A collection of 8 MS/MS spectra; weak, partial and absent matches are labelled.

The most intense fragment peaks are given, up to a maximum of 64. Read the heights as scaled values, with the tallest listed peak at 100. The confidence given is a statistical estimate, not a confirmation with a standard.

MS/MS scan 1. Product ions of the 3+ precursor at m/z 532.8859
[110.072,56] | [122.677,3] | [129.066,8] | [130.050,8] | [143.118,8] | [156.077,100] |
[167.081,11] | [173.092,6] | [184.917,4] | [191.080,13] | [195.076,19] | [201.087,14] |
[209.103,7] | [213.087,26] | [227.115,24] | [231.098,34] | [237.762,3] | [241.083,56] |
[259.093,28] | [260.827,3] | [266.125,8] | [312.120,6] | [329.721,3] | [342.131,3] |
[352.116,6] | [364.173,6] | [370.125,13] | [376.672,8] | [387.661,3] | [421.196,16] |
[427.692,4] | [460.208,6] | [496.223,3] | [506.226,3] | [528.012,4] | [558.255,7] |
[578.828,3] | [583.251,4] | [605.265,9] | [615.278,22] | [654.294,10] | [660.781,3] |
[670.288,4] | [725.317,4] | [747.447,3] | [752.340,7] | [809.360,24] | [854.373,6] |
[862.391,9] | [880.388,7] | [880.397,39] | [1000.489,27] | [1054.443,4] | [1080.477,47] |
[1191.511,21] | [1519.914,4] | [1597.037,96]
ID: EEEEAEAGHGHGHAH (prob. 0.99)
Elemental formula: C64H89N23O26
Protein's organism: Streptomyces rimosus
Peak assignments:
[110.072,56] Imm-H | [122.677,3] ? | [129.066,8] internal AG | [130.050,8] ? | [143.118,8] ? | [156.077,100] y_1 |
[167.081,11] ? | [173.092,6] internal EA-CO | [184.917,4] ? | [191.080,13] ? | [195.076,19] ? | [201.087,14] internal EA |
[209.103,7] y_2-H2O | [213.087,26] ? | [227.115,24] y_2 | [231.098,34] a_2 | [237.762,3] ? | [241.083,56] b_2-H2O |
[259.093,28] b_2 | [260.827,3] ? | [266.125,8] internal AGH | [312.120,6] ? | [329.721,3] ? | [342.131,3] ? |
[352.116,6] ? | [364.173,6] y_3 | [370.125,13] b_3-H2O | [376.672,8] y_7^2+ | [387.661,3] ? | [421.196,16] y_4 |
[427.692,4] ? | [460.208,6] ? | [496.223,3] y_10-H2O^2+ | [506.226,3] ? | [528.012,4] ? | [558.255,7] y_5 |
[578.828,3] ? | [583.251,4] ? | [605.265,9] y_12^2+ | [615.278,22] y_6 | [654.294,10] ? | [660.781,3] y_13-H2O^2+ |
[670.288,4] ? | [725.317,4] ? | [747.447,3] ? | [752.340,7] y_7 | [809.360,24] y_8 | [854.373,6] ? |
[862.391,9] ? | [880.388,7] ? | [880.397,39] y_9 | [1000.489,27] ? | [1054.443,4] ? | [1080.477,47] y_11 |
[1191.511,21] y_12-H2O | [1519.914,4] ? | [1597.037,96] ?

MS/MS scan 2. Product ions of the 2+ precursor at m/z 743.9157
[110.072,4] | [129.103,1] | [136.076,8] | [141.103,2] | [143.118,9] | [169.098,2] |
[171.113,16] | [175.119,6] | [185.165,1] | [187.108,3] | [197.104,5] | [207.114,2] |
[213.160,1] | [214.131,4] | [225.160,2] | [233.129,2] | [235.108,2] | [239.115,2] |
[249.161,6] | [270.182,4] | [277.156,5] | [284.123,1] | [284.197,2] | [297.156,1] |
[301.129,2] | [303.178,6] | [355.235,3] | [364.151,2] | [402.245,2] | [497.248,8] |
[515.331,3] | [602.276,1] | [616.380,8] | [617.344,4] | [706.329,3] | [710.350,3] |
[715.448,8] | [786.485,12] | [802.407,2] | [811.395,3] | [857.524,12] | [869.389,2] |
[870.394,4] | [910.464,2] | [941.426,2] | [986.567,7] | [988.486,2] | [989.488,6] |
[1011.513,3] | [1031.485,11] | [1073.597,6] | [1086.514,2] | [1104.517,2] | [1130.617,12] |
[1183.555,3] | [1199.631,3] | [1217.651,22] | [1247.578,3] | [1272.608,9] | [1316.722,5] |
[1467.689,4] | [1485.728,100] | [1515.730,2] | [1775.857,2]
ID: AVVSGSEAAVTLVQR (prob. 0.99)
Elemental formula: C63H111N19O22
Protein's organism: Streptomyces rimosus
Peak assignments:
[110.072,4] ? | [129.103,1] ? | [136.076,8] ? | [141.103,2] ? | [143.118,9] a_2 | [169.098,2] ? |
[171.113,16] b_2 | [175.119,6] y_1 | [185.165,1] ? | [187.108,3] ? | [197.104,5] ? | [207.114,2] ? |
[213.160,1] ? | [214.131,4] ? | [225.160,2] ? | [233.129,2] ? | [235.108,2] ? | [239.115,2] ? |
[249.161,6] ? | [270.182,4] b_3 | [277.156,5] ? | [284.123,1] ? | [284.197,2] ? | [297.156,1] ? |
[301.129,2] ? | [303.178,6] y_2 | [355.235,3] ? | [364.151,2] ? | [402.245,2] y_3 | [497.248,8] ? |
[515.331,3] y_4 | [602.276,1] ? | [616.380,8] y_5 | [617.344,4] ? | [706.329,3] ? | [710.350,3] ? |
[715.448,8] y_6 | [786.485,12] y_7 | [802.407,2] ? | [811.395,3] ? | [857.524,12] y_8 | [869.389,2] ? |
[870.394,4] ? | [910.464,2] ? | [941.426,2] ? | [986.567,7] y_9 | [988.486,2] ? | [989.488,6] ? |
[1011.513,3] ? | [1031.485,11] ? | [1073.597,6] y_10 | [1086.514,2] ? | [1104.517,2] ? | [1130.617,12] y_11 |
[1183.555,3] ? | [1199.631,3] y_12-H2O | [1217.651,22] y_12 | [1247.578,3] ? | [1272.608,9] ? | [1316.722,5] y_13 |
[1467.689,4] ? | [1485.728,100] ? | [1515.730,2] ? | [1775.857,2] ?

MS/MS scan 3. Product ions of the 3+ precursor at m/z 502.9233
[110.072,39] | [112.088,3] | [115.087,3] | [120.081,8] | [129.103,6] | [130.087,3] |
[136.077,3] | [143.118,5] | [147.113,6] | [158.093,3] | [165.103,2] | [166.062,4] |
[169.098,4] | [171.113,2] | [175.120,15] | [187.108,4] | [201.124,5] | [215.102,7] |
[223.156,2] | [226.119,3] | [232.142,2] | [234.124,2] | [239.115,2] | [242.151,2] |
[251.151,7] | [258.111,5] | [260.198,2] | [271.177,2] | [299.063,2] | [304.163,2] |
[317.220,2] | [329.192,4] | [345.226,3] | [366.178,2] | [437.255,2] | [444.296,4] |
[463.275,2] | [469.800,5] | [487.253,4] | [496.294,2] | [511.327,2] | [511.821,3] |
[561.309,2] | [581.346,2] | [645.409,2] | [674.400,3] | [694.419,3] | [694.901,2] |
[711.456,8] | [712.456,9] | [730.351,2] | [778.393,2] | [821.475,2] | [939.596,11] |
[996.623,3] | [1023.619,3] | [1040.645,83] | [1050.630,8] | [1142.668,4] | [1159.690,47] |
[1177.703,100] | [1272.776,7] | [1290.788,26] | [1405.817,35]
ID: AVPDAVAVVHEDER (prob. 0.60)
Peak assignments:
[110.072,39] Imm-H | [112.088,3] Imm-R-NH3 | [115.087,3] ? | [120.081,8] ? | [129.103,6] ? | [130.087,3] ? |
[136.077,3] ? | [143.118,5] a_2 | [147.113,6] ? | [158.093,3] y_1-NH3 | [165.103,2] ? | [166.062,4] ? |
[169.098,4] ? | [171.113,2] b_2 | [175.120,15] y_1 | [187.108,4] ? | [201.124,5] ? | [215.102,7] ? |
[223.156,2] ? | [226.119,3] ? | [232.142,2] ? | [234.124,2] ? | [239.115,2] ? | [242.151,2] ? |
[251.151,7] ? | [258.111,5] ? | [260.198,2] ? | [271.177,2] ? | [299.063,2] ? | [304.163,2] y_2 |
[317.220,2] ? | [329.192,4] ? | [345.226,3] ? | [366.178,2] ? | [437.255,2] ? | [444.296,4] ? |
[463.275,2] ? | [469.800,5] ? | [487.253,4] ? | [496.294,2] ? | [511.327,2] ? | [511.821,3] ? |
[561.309,2] ? | [581.346,2] ? | [645.409,2] ? | [674.400,3] ? | [694.419,3] ? | [694.901,2] ? |
[711.456,8] ? | [712.456,9] ? | [730.351,2] ? | [778.393,2] ? | [821.475,2] ? | [939.596,11] ? |
[996.623,3] ? | [1023.619,3] ? | [1040.645,83] ? | [1050.630,8] ? | [1142.668,4] ? | [1159.690,47] ? |
[1177.703,100] ? | [1272.776,7] ? | [1290.788,26] ? | [1405.817,35] ?

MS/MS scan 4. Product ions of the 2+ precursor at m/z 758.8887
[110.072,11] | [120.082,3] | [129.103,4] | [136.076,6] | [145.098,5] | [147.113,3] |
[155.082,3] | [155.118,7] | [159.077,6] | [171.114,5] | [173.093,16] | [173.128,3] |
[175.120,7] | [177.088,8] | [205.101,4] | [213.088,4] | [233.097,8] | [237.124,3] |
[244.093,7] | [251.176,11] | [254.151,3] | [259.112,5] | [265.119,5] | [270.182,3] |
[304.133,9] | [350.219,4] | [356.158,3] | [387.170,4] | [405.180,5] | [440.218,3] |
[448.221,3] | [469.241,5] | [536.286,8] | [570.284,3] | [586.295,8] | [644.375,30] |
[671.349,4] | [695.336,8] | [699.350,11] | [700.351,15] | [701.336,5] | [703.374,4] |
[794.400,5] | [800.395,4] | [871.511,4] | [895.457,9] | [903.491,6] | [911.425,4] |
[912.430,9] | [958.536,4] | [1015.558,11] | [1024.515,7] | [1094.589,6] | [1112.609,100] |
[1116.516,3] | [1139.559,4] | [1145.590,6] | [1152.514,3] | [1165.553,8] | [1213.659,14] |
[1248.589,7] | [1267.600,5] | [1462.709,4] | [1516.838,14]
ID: TAMTPGSNLPLTASR (prob. 0.90)
Elemental formula: C63H109N19O22S
Protein's organism: Streptomyces rimosus
Peak assignments:
[110.072,11] ? | [120.082,3] ? | [129.103,4] ? | [136.076,6] ? | [145.098,5] a_2 | [147.113,3] ? |
[155.082,3] b_2-H2O | [155.118,7] ? | [159.077,6] internal AS | [171.114,5] ? | [173.093,16] b_2 | [173.128,3] ? |
[175.120,7] y_1 | [177.088,8] ? | [205.101,4] internal MT-CO | [213.088,4] ? | [233.097,8] internal MT | [237.124,3] ? |
[244.093,7] ? | [251.176,11] ? | [254.151,3] ? | [259.112,5] ? | [265.119,5] ? | [270.182,3] ? |
[304.133,9] b_3 | [350.219,4] ? | [356.158,3] internal PGSN | [387.170,4] b_4-H2O | [405.180,5] b_4 | [440.218,3] ? |
[448.221,3] ? | [469.241,5] internal PGSNL | [536.286,8] ? | [570.284,3] ? | [586.295,8] ? | [644.375,30] y_6 |
[671.349,4] ? | [695.336,8] ? | [699.350,11] ? | [700.351,15] ? | [701.336,5] ? | [703.374,4] ? |
[794.400,5] ? | [800.395,4] ? | [871.511,4] y_8 | [895.457,9] ? | [903.491,6] ? | [911.425,4] ? |
[912.430,9] ? | [958.536,4] y_9 | [1015.558,11] y_10 | [1024.515,7] ? | [1094.589,6] ? | [1112.609,100] y_11 |
[1116.516,3] ? | [1139.559,4] ? | [1145.590,6] ? | [1152.514,3] ? | [1165.553,8] ? | [1213.659,14] y_12 |
[1248.589,7] ? | [1267.600,5] ? | [1462.709,4] ? | [1516.838,14] ?

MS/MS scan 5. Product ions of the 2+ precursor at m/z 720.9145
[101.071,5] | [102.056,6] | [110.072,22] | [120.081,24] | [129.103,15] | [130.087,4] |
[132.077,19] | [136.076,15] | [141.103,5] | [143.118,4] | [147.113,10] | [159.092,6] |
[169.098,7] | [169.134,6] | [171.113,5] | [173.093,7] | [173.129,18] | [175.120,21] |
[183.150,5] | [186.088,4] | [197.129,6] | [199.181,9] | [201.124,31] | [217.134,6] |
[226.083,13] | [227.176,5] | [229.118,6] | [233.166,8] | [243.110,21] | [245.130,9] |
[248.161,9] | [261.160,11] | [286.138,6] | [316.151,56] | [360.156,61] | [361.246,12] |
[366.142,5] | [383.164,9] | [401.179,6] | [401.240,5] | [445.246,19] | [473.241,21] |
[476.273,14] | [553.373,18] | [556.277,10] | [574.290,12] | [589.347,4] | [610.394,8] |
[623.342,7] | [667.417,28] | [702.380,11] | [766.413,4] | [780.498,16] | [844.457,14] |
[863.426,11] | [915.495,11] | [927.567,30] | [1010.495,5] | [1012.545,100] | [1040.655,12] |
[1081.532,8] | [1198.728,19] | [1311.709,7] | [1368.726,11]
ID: NQGTIFLGGPPLVK (prob. 0.99)
Elemental formula: C67H109N17O18
Protein's organism: Streptomyces rimosus
Peak assignments:
[101.071,5] Imm-Q | [102.056,6] ? | [110.072,22] ? | [120.081,24] Imm-F | [129.103,15] y_1-H2O | [130.087,4] y_1-NH3 |
[132.077,19] ? | [136.076,15] ? | [141.103,5] ? | [143.118,4] ? | [147.113,10] y_1 | [159.092,6] ? |
[169.098,7] ? | [169.134,6] ? | [171.113,5] ? | [173.093,7] ? | [173.129,18] ? | [175.120,21] ? |
[183.150,5] ? | [186.088,4] ? | [197.129,6] ? | [199.181,9] ? | [201.124,31] ? | [217.134,6] ? |
[226.083,13] b_2-NH3 | [227.176,5] ? | [229.118,6] ? | [233.166,8] ? | [243.110,21] b_2 | [245.130,9] ? |
[248.161,9] ? | [261.160,11] ? | [286.138,6] ? | [316.151,56] ? | [360.156,61] ? | [361.246,12] ? |
[366.142,5] ? | [383.164,9] b_4-H2O | [401.179,6] b_4 | [401.240,5] ? | [445.246,19] ? | [473.241,21] ? |
[476.273,14] ? | [553.373,18] y_5 | [556.277,10] ? | [574.290,12] ? | [589.347,4] ? | [610.394,8] y_6 |
[623.342,7] ? | [667.417,28] y_7 | [702.380,11] ? | [766.413,4] ? | [780.498,16] y_8 | [844.457,14] ? |
[863.426,11] ? | [915.495,11] ? | [927.567,30] y_9 | [1010.495,5] ? | [1012.545,100] ? | [1040.655,12] y_10 |
[1081.532,8] ? | [1198.728,19] y_12 | [1311.709,7] ? | [1368.726,11] ?

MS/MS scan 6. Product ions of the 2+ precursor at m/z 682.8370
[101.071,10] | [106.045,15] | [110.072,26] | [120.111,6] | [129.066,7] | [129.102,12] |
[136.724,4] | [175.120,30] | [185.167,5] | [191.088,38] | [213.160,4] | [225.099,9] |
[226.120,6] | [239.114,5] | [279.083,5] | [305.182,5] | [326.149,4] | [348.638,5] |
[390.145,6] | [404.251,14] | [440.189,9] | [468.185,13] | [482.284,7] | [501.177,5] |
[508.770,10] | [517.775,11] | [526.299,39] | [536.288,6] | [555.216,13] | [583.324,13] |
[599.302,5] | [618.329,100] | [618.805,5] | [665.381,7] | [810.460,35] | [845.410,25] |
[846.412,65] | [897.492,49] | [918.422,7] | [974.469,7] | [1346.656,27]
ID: GASDHSGTAVAHVR (prob. 0.90)
Elemental formula: C55H89N21O20
Protein's organism: Streptomyces rimosus
Peak assignments:
[101.071,10] a_2 | [106.045,15] ? | [110.072,26] Imm-H | [120.111,6] ? | [129.066,7] b_2 | [129.102,12] ? |
[136.724,4] ? | [175.120,30] y_1 | [185.167,5] ? | [191.088,38] ? | [213.160,4] ? | [225.099,9] ? |
[226.120,6] ? | [239.114,5] ? | [279.083,5] ? | [305.182,5] ? | [326.149,4] ? | [348.638,5] ? |
[390.145,6] ? | [404.251,14] ? | [440.189,9] a_5 | [468.185,13] b_5 | [482.284,7] y_4 | [501.177,5] ? |
[508.770,10] y_10-H2O^2+ | [517.775,11] y_10^2+ | [526.299,39] ? | [536.288,6] ? | [555.216,13] b_6 | [583.324,13] ? |
[599.302,5] ? | [618.329,100] ? | [618.805,5] y_12^2+ | [665.381,7] ? | [810.460,35] y_8 | [845.410,25] ? |
[846.412,65] ? | [897.492,49] y_9 | [918.422,7] ? | [974.469,7] ? | [1346.656,27] ?

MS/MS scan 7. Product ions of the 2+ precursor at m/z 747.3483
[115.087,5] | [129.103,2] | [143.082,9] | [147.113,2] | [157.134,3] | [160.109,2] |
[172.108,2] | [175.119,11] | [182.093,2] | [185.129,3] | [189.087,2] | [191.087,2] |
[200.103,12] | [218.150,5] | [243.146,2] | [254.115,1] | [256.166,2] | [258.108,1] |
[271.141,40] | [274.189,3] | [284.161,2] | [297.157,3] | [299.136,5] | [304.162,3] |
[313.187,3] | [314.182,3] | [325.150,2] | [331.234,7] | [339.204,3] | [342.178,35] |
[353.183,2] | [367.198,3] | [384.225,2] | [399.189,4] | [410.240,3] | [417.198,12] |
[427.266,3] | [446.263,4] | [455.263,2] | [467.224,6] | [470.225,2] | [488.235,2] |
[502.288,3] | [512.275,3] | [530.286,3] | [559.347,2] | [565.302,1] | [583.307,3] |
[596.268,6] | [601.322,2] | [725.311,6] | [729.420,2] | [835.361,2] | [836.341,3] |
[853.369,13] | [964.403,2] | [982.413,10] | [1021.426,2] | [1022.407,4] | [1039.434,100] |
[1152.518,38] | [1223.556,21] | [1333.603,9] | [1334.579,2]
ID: AAQAIGEQEEYER (prob. 0.99)
Elemental formula: C62H96N18O25
Protein's organism: Streptomyces rimosus
Peak assignments:
[115.087,5] a_2 | [129.103,2] ? | [143.082,9] b_2 | [147.113,2] ? | [157.134,3] internal AI-CO | [160.109,2] ? |
[172.108,2] internal AQ-CO | [175.119,11] y_1 | [182.093,2] ? | [185.129,3] internal AI | [189.087,2] ? | [191.087,2] ? |
[200.103,12] internal AQ | [218.150,5] ? | [243.146,2] a_3 | [254.115,1] b_3-NH3 | [256.166,2] ? | [258.108,1] internal EQ |
[271.141,40] b_3 | [274.189,3] ? | [284.161,2] ? | [297.157,3] ? | [299.136,5] ? | [304.162,3] y_2 |
[313.187,3] internal QAI | [314.182,3] a_4 | [325.150,2] b_4-NH3 | [331.234,7] ? | [339.204,3] ? | [342.178,35] b_4 |
[353.183,2] ? | [367.198,3] ? | [384.225,2] internal AQAI | [399.189,4] ? | [410.240,3] ? | [417.198,12] ? |
[427.266,3] a_5 | [446.263,4] ? | [455.263,2] b_5 | [467.224,6] y_3 | [470.225,2] ? | [488.235,2] ? |
[502.288,3] ? | [512.275,3] ? | [530.286,3] ? | [559.347,2] ? | [565.302,1] ? | [583.307,3] ? |
[596.268,6] y_4 | [601.322,2] ? | [725.311,6] y_5 | [729.420,2] ? | [835.361,2] y_6-H2O | [836.341,3] y_6-NH3 |
[853.369,13] y_6 | [964.403,2] y_7-H2O | [982.413,10] y_7 | [1021.426,2] y_8-H2O | [1022.407,4] y_8-NH3 | [1039.434,100] y_8 |
[1152.518,38] y_9 | [1223.556,21] y_10 | [1333.603,9] y_11-H2O | [1334.579,2] y_11-NH3

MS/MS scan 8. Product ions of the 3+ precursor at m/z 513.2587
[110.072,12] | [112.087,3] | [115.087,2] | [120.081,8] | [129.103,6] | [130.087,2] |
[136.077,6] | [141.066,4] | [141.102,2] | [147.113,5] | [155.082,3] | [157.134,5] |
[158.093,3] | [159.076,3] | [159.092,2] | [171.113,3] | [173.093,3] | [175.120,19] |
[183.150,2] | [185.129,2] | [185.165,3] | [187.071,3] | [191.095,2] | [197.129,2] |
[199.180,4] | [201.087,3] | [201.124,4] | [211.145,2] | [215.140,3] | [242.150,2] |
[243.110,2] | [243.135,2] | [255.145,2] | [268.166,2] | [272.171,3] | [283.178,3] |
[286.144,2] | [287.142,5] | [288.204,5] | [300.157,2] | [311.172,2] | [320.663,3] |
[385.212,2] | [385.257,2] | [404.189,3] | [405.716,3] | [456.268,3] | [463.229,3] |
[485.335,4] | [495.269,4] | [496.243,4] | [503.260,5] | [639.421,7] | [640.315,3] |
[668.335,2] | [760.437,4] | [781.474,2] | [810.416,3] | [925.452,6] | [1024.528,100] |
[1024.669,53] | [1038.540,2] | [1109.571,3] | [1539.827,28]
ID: ADIEAIDGLHVNDR (prob. 0.99)
Elemental formula: C64H104N20O24
Protein's organism: Streptomyces rimosus
Peak assignments:
[110.072,12] Imm-H | [112.087,3] Imm-R-NH3 | [115.087,2] ? | [120.081,8] ? | [129.103,6] ? | [130.087,2] ? |
[136.077,6] ? | [141.066,4] ? | [141.102,2] ? | [147.113,5] ? | [155.082,3] ? | [157.134,5] ? |
[158.093,3] y_1-NH3 | [159.076,3] a_2 | [159.092,2] ? | [171.113,3] ? | [173.093,3] ? | [175.120,19] y_1 |
[183.150,2] ? | [185.129,2] ? | [185.165,3] ? | [187.071,3] b_2 | [191.095,2] ? | [197.129,2] ? |
[199.180,4] ? | [201.087,3] ? | [201.124,4] ? | [211.145,2] ? | [215.140,3] ? | [242.150,2] ? |
[243.110,2] ? | [243.135,2] ? | [255.145,2] ? | [268.166,2] ? | [272.171,3] ? | [283.178,3] ? |
[286.144,2] ? | [287.142,5] ? | [288.204,5] ? | [300.157,2] b_3 | [311.172,2] ? | [320.663,3] y_5^2+ |
[385.212,2] ? | [385.257,2] ? | [404.189,3] y_3 | [405.716,3] y_7^2+ | [456.268,3] ? | [463.229,3] y_8^2+ |
[485.335,4] ? | [495.269,4] ? | [496.243,4] ? | [503.260,5] y_4 | [639.421,7] ? | [640.315,3] y_5 |
[668.335,2] ? | [760.437,4] ? | [781.474,2] ? | [810.416,3] ? | [925.452,6] y_8 | [1024.528,100] ? |
[1024.669,53] ? | [1038.540,2] y_9 | [1109.571,3] y_10 | [1539.827,28] ?

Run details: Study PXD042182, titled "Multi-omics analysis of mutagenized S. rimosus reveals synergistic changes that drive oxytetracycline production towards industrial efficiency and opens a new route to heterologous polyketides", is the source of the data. Species: Streptomyces rimosus subsp. rimosus. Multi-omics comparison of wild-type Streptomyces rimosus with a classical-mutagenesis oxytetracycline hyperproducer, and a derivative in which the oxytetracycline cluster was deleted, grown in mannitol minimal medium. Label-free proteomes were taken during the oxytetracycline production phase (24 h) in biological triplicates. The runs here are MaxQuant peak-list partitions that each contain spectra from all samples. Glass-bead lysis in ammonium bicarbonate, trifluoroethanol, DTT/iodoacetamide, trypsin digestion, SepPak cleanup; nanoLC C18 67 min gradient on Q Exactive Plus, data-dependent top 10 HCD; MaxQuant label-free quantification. Protease used: trypsin. The software merged each recognised isotope cluster into one peak at charge 1.